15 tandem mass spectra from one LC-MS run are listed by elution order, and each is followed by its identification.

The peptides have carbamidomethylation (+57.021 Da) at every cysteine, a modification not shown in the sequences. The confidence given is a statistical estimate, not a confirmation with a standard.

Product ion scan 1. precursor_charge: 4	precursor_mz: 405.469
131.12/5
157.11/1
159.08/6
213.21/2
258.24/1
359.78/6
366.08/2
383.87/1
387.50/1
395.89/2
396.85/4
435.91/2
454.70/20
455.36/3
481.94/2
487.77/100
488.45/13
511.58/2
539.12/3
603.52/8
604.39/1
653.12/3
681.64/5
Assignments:
  539.12 y(8)²⁺
  359.78 y(8)³⁺
  603.52 y(9)²⁺
  653.12 y(10)²⁺
  681.64 y(11)²⁺
  454.70 y(11)³⁺
  487.77 y(12)³⁺
  159.08 b(2)
  131.12 a(2)
Ranked matches: {"SAVGVEYRPEQQKK": 0.90}
Elemental formula: C70H115N21O23; Monoisotopic mass: 1617.8475 Da; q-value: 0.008; Protein's organism: Trypanosoma brucei

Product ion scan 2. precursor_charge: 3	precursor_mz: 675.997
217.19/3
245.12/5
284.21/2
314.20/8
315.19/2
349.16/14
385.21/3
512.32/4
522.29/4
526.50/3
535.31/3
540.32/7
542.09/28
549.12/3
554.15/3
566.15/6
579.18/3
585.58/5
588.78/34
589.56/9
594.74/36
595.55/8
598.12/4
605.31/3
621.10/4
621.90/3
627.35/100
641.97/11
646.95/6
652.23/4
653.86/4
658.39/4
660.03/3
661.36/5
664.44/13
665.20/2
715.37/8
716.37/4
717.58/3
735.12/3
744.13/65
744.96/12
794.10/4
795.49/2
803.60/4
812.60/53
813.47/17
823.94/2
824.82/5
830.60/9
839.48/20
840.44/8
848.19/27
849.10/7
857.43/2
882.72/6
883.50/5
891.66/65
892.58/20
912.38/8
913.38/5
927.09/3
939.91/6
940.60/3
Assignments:
  349.16 y(3)
  652.23 y(6)
  912.38 y(8)
  641.97 y(11)²⁺
  715.37 y(12)²⁺
  812.60 y(14)²⁺
  542.09 y(14)³⁺
  848.19 y(15)²⁺
  891.66 y(16)²⁺
  594.74 y(16)³⁺
  939.91 y(17)²⁺
  627.35 y(17)³⁺
  540.32 b(5)
  857.43 b(8)
  314.20 b(3)-H2O
  830.60 b(15)-H2O²⁺
  217.19 a(2)
  744.13 y(13)²⁺ or b(7)
  913.38 y(8) iso1
Ranked matches: {"FPSAHGFLTRPYSTDSSR": 0.99}
Elemental formula: C90H132N26O28; Monoisotopic mass: 2024.9704 Da; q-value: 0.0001; Protein's organism: Trypanosoma brucei

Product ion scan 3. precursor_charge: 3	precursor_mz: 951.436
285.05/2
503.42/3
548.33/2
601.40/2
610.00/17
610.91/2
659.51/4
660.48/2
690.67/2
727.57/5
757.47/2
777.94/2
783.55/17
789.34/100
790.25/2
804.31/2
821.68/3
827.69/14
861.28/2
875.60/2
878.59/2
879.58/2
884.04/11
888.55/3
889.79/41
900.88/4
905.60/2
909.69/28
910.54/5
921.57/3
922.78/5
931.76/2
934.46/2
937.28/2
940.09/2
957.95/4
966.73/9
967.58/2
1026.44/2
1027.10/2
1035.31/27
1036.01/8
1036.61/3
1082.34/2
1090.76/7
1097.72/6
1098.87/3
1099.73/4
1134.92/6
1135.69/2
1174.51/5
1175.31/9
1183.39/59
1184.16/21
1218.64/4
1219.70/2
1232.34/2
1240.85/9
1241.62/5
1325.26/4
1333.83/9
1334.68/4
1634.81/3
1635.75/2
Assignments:
  659.51 y(5)
  1218.64 y(10)
  610.00 y(10)²⁺
  909.69 y(15)²⁺
  966.73 y(16)²⁺
  1134.92 y(19)²⁺
  1183.39 y(20)²⁺
  789.34 y(20)³⁺
  1240.85 y(21)²⁺
  827.69 y(21)³⁺
  889.79 y(22)³⁺
  922.78 y(23)³⁺
  921.57 b(8)
  1634.81 b(14)
  1097.72 b(19)²⁺
  1035.31 y(17)²⁺ or b(9)
  1333.83 y(22)²⁺ or y(11)
  1219.70 y(10) iso1
  1635.75 b(14) iso1
Ranked matches: {"SVWDPAQHNPNWSDSYGHDITNRR": 0.90}
Elemental formula: C123H174N40O40; Monoisotopic mass: 2851.2811 Da; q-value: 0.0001; Protein's organism: Trypanosoma brucei

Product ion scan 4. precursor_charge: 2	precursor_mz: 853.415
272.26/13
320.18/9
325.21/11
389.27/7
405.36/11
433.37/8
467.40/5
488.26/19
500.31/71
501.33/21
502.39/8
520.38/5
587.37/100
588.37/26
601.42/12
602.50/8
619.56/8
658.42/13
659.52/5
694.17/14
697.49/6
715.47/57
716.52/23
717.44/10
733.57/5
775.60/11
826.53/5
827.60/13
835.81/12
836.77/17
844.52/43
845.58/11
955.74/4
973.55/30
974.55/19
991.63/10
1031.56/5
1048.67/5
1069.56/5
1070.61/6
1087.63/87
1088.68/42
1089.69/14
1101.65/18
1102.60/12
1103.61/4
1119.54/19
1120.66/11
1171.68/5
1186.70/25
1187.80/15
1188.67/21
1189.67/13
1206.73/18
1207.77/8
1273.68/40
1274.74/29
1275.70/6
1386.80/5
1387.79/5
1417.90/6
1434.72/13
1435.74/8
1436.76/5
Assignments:
  272.26 y(2)
  500.31 y(4)
  587.37 y(5)
  658.42 y(6)
  715.47 y(7)
  973.55 y(9)
  1087.63 y(10)
  1186.70 y(11)
  1273.68 y(12)
  1386.80 y(13)
  694.17 y(13)²⁺
  775.60 y(14)²⁺
  320.18 b(3)
  433.37 b(4)
  520.38 b(5)
  619.56 b(6)
  733.57 b(7)
  991.63 b(9)
  1048.67 b(10)
  1119.54 b(11)
  1206.73 b(12)
  1434.72 b(14)
  697.49 y(7)-H2O
  826.53 y(8)-H2O
  1069.56 y(10)-H2O
  1070.61 y(10)-NH3
  601.42 b(6)-H2O
  1031.56 b(10)-NH3
  1101.65 b(11)-H2O
  1188.67 b(12)-H2O
  405.36 a(4)
  501.33 y(4) iso1
  588.37 y(5) iso1
  659.52 y(6) iso1
  1088.68 y(10) iso1
  1120.66 b(11) iso1
  1187.80 y(11) iso1
  1207.77 b(12) iso1
  1274.74 y(12) iso1
  1387.79 y(13) iso1
  1435.74 b(14) iso1
Ranked matches: {"VGYLSVNEEGASPMPR": 0.99}
Elemental formula: C73H116N20O25S; Monoisotopic mass: 1704.8141 Da; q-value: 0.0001; Protein's organism: Trypanosoma brucei

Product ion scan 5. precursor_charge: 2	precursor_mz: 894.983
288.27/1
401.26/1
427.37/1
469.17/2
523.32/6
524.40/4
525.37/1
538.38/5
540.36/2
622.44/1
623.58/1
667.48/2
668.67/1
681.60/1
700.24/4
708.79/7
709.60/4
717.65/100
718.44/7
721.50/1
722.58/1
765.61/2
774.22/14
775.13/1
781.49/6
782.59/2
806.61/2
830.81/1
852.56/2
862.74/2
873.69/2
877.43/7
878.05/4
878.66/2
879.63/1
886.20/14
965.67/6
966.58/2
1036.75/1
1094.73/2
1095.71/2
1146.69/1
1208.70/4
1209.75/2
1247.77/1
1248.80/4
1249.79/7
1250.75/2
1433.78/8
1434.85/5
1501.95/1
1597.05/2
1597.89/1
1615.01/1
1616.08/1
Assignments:
  288.27 y(2)
  538.38 y(4)
  781.49 y(6)
  965.67 y(8)
  1208.70 y(10)
  1433.78 y(12)
  717.65 y(12)²⁺
  774.22 y(13)²⁺
  877.43 b(8)-H2O
  886.20 parent-H2O²⁺
  782.59 y(6) iso1
  966.58 y(8) iso1
  1209.75 y(10) iso1
  1434.85 y(12) iso1
Ranked matches: {"ELLPQNEALNEHIIR": 0.99}
Elemental formula: C78H129N23O25; Monoisotopic mass: 1787.9530 Da; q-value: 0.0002; Protein's organism: Trypanosoma brucei

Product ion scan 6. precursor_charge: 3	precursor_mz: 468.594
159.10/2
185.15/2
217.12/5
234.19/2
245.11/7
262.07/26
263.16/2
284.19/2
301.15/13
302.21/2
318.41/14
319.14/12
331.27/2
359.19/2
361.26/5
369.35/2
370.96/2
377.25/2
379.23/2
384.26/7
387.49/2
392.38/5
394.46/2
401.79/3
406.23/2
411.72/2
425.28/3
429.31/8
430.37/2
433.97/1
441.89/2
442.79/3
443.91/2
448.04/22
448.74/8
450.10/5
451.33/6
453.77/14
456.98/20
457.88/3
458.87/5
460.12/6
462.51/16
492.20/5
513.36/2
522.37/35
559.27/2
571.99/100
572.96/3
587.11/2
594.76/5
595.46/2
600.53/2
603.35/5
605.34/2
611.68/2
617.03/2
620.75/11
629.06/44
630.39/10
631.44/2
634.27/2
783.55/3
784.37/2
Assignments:
  460.12 y(4)
  630.39 y(6)
  384.26 y(7)²⁺
  522.37 y(9)²⁺
  571.99 y(10)²⁺
  629.06 y(11)²⁺
  262.07 b(2)
  361.26 b(3)
  319.14 b(5)²⁺
  245.11 b(2)-NH3
  462.51 parent-H2O³⁺
  631.44 y(6) iso1
Ranked matches: {"FNVLYHGLEALK": 0.99}
Elemental formula: C67H102N16O17; Monoisotopic mass: 1402.7609 Da; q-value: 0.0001; Protein's organism: Trypanosoma brucei

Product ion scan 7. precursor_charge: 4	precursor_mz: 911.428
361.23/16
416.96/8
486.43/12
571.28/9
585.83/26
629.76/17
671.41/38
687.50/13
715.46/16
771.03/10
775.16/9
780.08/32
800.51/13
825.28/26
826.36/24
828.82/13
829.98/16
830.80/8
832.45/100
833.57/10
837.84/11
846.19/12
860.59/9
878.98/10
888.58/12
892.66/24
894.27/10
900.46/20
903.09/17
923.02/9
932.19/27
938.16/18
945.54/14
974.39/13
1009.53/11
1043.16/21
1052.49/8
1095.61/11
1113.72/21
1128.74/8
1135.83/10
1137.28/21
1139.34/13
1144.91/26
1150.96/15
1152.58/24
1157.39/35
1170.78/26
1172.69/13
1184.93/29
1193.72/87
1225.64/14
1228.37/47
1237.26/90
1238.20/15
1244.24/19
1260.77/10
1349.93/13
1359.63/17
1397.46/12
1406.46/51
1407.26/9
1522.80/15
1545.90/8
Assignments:
  361.23 y(2)
  832.45 y(6)
  416.96 y(6)²⁺
  945.54 y(7)
  1170.78 y(9)
  585.83 y(9)²⁺
  1043.16 y(18)²⁺
  1135.83 y(20)²⁺
  780.08 b(14)²⁺
  1137.28 b(21)²⁺
  1193.72 b(22)²⁺
  1237.26 b(23)²⁺
  825.28 b(23)³⁺
  1349.93 b(25)²⁺
  1406.46 b(26)²⁺
  1228.37 b(23)-H2O²⁺
  629.76 b(11)²⁺ or y(10)²⁺
  687.50 b(12)²⁺ or b(6)
  1152.58 y(9)-H2O or y(30)³⁺
  833.57 y(6) iso1
Ranked matches: {"STNDRLTQQDVDNASGQAHSFISPQLPQMDWR": 0.90}
Elemental formula: C153H236N48O54S; Monoisotopic mass: 3641.6917 Da; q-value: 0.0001; Protein's organism: Trypanosoma brucei

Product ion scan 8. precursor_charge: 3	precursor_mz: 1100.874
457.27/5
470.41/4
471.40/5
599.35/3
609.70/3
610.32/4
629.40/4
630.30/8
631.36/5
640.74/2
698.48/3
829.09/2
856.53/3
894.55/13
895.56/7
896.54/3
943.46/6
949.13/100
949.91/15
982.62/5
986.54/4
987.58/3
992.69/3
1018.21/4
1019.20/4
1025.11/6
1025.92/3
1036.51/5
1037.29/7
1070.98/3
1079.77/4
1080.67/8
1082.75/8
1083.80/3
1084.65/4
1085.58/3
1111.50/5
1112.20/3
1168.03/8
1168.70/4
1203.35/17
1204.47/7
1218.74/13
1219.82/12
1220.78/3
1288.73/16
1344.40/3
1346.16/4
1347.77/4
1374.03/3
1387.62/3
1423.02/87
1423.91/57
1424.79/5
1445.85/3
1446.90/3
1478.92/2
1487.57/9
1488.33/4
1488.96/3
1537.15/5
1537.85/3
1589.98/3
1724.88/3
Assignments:
  894.55 y(8)
  1218.74 y(11)
  1347.77 y(12)
  1018.21 y(19)²⁺
  1082.75 y(20)²⁺
  1168.03 y(22)²⁺
  1203.35 y(23)²⁺
  1423.02 y(28)²⁺
  949.13 y(28)³⁺
  1487.57 y(29)²⁺
  457.27 b(4)
  1080.67 b(11)
  895.56 y(8) iso1
  1219.82 y(11) iso1
Ranked matches: {"VEVEPGDGIALGEGSETIEAEPNIPTMHVGPR": 0.90}
Elemental formula: C141H226N38O51S; Monoisotopic mass: 3299.5980 Da; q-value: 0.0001; Protein's organism: Trypanosoma brucei

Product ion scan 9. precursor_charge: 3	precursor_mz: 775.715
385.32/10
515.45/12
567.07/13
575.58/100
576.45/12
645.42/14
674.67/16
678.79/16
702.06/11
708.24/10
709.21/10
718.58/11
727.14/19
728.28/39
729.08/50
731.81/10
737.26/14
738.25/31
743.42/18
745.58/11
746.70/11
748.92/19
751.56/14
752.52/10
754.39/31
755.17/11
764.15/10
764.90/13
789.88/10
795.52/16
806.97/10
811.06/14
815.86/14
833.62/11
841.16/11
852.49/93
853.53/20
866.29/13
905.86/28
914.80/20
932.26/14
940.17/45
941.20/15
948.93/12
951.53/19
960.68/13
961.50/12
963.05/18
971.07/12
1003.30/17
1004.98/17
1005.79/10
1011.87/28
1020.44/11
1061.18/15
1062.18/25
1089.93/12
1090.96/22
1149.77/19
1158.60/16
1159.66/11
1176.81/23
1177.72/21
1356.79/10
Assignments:
  795.52 y(6)
  852.49 y(7)
  951.53 y(8)
  1149.77 y(10)
  575.58 y(10)²⁺
  841.16 y(15)²⁺
  914.80 y(16)²⁺
  971.07 y(17)²⁺
  385.32 b(3)
  645.42 b(5)
  960.68 b(8)
  1176.81 b(10)
  728.28 b(13)-H2O²⁺
  853.53 y(7) iso1
  1177.72 b(10) iso1
Ranked matches: {"WVVLFEDASEPTVGDEYLQK": 0.99}
Elemental formula: C107H157N23O35; Monoisotopic mass: 2324.1212 Da; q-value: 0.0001; Protein's organism: Trypanosoma brucei

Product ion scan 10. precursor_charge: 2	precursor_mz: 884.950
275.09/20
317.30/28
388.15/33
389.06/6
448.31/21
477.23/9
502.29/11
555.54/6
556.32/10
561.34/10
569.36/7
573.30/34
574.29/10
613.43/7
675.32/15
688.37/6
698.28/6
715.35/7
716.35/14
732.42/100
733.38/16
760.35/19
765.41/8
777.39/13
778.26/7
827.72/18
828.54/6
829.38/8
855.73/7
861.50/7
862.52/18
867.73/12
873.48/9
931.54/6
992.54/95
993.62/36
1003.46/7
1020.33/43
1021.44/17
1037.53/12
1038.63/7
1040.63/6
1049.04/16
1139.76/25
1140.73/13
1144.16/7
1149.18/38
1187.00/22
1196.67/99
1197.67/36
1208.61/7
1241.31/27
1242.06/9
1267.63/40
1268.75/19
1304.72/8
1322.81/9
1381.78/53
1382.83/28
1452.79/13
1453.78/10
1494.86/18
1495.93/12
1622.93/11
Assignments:
  317.30 y(3)
  448.31 y(4)
  561.34 y(5)
  675.32 y(6)
  732.42 y(7)
  992.54 y(9)
  1139.76 y(10)
  1196.67 y(11)
  1267.63 y(12)
  1381.78 y(13)
  1494.86 y(14)
  275.09 b(2)
  388.15 b(3)
  502.29 b(4)
  573.30 b(5)
  777.39 b(7)
  1037.53 b(9)
  1208.61 b(11)
  1452.79 b(13)
  1622.93 b(15)
  715.35 y(7)-NH3
  861.50 y(8)-H2O
  862.52 y(8)-NH3
  556.32 b(5)-NH3
  613.43 b(6)-NH3
  760.35 b(7)-NH3
  873.48 b(8)-NH3
  1304.72 b(12)-NH3
  389.06 b(3) iso1
  574.29 b(5) iso1
  733.38 y(7) iso1
  778.26 b(7) iso1
  993.62 y(9) iso1
  1038.63 b(9) iso1
  1140.73 y(10) iso1
  1197.67 y(11) iso1
  1268.75 y(12) iso1
  1382.83 y(13) iso1
  1453.78 b(13) iso1
  1495.93 y(14) iso1
Ranked matches: {"NCINAGFLFGNLMGLK": 0.99}
Elemental formula: C79H125N21O21S2; Monoisotopic mass: 1767.8800 Da; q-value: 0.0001; Protein's organism: Trypanosoma brucei

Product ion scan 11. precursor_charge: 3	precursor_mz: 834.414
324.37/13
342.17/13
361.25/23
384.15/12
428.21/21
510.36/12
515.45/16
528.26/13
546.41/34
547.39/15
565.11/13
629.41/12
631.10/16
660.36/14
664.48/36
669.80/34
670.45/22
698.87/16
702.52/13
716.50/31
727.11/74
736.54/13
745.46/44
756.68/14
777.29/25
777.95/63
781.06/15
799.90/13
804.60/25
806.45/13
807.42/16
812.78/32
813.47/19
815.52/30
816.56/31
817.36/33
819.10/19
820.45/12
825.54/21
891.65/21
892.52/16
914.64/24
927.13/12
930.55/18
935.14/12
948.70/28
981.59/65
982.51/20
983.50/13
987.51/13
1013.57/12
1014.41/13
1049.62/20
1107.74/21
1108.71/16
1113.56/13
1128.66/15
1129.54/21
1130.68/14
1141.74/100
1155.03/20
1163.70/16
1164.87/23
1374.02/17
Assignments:
  361.25 y(2)
  546.41 y(4)
  981.59 y(7)
  1128.66 y(8)
  565.11 y(8)²⁺
  669.80 y(10)²⁺
  727.11 y(12)²⁺
  891.65 y(15)²⁺
  927.13 y(16)²⁺
  948.70 b(9)
  1049.62 b(10)
  1163.70 b(12)
  631.10 b(13)²⁺
  1374.02 b(14)
  914.64 b(17)²⁺
  816.56 y(6)-H2O
  702.52 b(7)-H2O
  930.55 b(9)-H2O
  547.39 y(4) iso1
  982.51 y(7) iso1
Ranked matches: {"LYATSLADLTGGPLFFCQGQWR": 0.90}
Elemental formula: C115H169N29O32S; Monoisotopic mass: 2500.2209 Da; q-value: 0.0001; Protein's organism: Trypanosoma brucei

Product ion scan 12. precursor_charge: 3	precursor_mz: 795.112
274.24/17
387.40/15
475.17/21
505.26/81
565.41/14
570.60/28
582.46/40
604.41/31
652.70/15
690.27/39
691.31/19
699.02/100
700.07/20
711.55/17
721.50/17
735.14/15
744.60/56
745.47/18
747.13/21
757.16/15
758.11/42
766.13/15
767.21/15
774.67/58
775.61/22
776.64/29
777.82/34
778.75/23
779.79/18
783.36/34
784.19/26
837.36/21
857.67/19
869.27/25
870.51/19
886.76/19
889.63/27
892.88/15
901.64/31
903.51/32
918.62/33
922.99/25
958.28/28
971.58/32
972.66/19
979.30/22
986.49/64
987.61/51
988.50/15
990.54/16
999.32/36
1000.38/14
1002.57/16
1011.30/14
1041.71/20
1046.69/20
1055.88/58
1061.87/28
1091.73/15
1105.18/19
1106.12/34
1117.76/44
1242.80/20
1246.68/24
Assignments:
  274.24 y(2)
  387.40 y(3)
  744.60 y(6)
  857.67 y(7)
  971.58 y(8)
  758.11 y(13)²⁺
  837.36 y(15)²⁺
  901.64 y(16)²⁺
  958.28 y(17)²⁺
  582.46 b(5)
  711.55 b(6)
  1242.80 b(11)
  999.32 b(18)²⁺
  1055.88 b(19)²⁺
  1105.18 b(20)²⁺
  565.41 b(5)-NH3
  1046.69 b(19)-H2O²⁺
  745.47 y(6) iso1
  972.66 y(8) iso1
Ranked matches: {"LNQLIEGTPLYGLNLDEIIVR": 0.99}
Elemental formula: C108H179N27O33; Monoisotopic mass: 2382.3159 Da; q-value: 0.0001; Protein's organism: Trypanosoma brucei

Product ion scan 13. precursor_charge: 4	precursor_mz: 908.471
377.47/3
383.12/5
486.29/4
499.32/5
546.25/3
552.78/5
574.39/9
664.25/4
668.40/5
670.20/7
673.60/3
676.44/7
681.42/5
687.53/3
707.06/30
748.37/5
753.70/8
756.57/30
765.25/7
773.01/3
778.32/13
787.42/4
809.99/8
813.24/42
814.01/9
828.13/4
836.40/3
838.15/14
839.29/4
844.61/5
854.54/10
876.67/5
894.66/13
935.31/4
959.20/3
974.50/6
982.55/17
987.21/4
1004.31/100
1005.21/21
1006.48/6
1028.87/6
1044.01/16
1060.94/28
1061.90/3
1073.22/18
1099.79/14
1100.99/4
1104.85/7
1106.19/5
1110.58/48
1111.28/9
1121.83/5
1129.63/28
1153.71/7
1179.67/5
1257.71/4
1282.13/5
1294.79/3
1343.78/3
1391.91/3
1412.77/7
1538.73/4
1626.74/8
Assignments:
  574.39 y(6)
  687.53 y(7)
  1004.31 y(20)²⁺
  1060.94 y(21)²⁺
  778.32 y(23)³⁺
  668.40 b(6)
  1412.77 b(12)
  707.06 b(12)²⁺
  756.57 b(13)²⁺
  813.24 b(14)²⁺
  1099.79 b(19)²⁺
  1044.01 b(29)³⁺
  486.29 y(5)-NH3
  836.40 b(7)-H2O
  854.54 b(7) or b(22)³⁺
  982.55 y(11)-NH3 or b(27)³⁺
  1110.58 y(22)²⁺ or b(31)³⁺
Ranked matches: {"RAEDPVWSQDDIVLPSFLEPEHAIGAAIASLGAR": 0.90}
Elemental formula: C162H252N44O51; Monoisotopic mass: 3629.8478 Da; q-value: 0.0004; Protein's organism: Trypanosoma brucei

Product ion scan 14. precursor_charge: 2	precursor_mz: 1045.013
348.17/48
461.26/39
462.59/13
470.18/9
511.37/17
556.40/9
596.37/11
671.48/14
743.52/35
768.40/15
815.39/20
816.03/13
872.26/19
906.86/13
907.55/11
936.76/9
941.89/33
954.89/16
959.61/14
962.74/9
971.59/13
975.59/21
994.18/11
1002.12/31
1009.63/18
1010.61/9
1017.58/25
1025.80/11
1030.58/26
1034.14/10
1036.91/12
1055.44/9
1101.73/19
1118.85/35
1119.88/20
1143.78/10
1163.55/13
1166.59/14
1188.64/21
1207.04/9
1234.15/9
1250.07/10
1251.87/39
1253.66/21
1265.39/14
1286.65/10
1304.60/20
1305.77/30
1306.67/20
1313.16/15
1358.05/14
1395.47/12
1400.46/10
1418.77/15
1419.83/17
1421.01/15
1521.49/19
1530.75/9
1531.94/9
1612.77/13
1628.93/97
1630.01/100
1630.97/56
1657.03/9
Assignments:
  743.52 y(5)
  1304.60 y(9)
  1418.77 y(10)
  1628.93 y(12)
  348.17 b(3)
  461.26 b(4)
  671.48 b(6)
  1657.03 b(13)
  1286.65 y(9)-H2O
  768.40 b(7)-NH3
  971.59 y(7) or b(8)
  1101.73 b(9)-NH3 or y(8)-NH3
  1118.85 y(8) or b(9)
  1630.01 y(12) iso1
Ranked matches: {"SPYLPINWFLDYFEER": 0.90}
Elemental formula: C102H137N21O27; Monoisotopic mass: 2087.9993 Da; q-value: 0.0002; Protein's organism: Trypanosoma brucei

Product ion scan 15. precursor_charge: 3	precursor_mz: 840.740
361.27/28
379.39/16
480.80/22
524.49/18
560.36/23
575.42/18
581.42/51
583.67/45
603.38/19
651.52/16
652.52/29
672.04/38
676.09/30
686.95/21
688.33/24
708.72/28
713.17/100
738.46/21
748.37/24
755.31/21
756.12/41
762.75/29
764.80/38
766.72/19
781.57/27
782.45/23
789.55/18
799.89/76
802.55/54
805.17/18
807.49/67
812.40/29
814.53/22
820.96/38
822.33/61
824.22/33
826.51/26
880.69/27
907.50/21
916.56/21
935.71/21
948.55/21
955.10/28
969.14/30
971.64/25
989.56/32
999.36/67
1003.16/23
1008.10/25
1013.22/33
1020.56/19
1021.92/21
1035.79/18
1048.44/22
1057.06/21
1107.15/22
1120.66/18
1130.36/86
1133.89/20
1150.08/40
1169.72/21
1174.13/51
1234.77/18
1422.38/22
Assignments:
  361.27 y(3)
  524.49 y(4)
  581.42 y(5)
  652.52 y(6)
  781.57 y(7)
  880.69 y(8)
  807.49 b(7)
  764.80 b(13)²⁺
  820.96 b(14)²⁺
  999.36 b(18)²⁺
  1130.36 b(20)²⁺
  789.55 b(7)-H2O
  379.39 a(3)
Ranked matches: {"WGYDSVVQVDYNTLVEAGYVSR": 0.90}
Elemental formula: C114H166N28O37; Monoisotopic mass: 2519.1969 Da; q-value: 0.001; Protein's organism: Trypanosoma brucei

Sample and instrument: Taxonomy: Trypanosoma brucei brucei TREU927. The sample: strain: TREU927; material: affinity-purified mitoribosomal small subunit assembly intermediate. The protease used was trypsin. Instrument: LTQ Orbitrap Elite. The fragment scans are low resolution (about ±0.5 m/z).